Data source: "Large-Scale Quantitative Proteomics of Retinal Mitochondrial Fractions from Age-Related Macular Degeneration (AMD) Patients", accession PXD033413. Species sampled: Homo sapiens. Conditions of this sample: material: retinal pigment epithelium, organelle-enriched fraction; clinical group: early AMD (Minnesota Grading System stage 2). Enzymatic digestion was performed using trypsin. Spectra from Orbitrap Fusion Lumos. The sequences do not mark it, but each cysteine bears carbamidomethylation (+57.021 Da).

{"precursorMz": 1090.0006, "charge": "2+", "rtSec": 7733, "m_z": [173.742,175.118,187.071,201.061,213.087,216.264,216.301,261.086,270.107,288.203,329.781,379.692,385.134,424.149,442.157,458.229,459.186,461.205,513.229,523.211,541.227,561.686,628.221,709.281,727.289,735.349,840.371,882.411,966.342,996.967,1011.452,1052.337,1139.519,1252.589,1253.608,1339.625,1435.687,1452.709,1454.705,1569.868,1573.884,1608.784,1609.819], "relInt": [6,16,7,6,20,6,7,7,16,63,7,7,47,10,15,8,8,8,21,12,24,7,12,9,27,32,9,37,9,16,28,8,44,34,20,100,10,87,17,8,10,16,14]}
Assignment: ADPDGDGVLSLQEFSNMDLR, secure, 99%
Modified residues: none
Chemical formula: C91H143N25O35S
Calculated mass: 2177.9899 Da
Share of listed intensity explained: 75%
Backbone bonds with an ion: 11 of 19
Taxon: Homo sapiens
Observed mass: 2177.987 Da
Residues whose order the peaks leave open: A1-D2, P3-G7, S15-D18
Ion assignments:
1339.625,y11
1452.709,y12
288.203,y2
385.134,internal-DPDG
1139.519,y9
882.411,y7
1252.589,y10
735.349,y6
1011.452,y8
727.289,b8
541.227,internal-PDGDGV
213.087,internal-DP
175.118,y1
270.107,internal-PDG
996.967,y18 2+
442.157,internal-PDGDG
628.221,b7
1435.687,y12-NH3
709.281,b8-H2O
840.371,b9
187.071,b2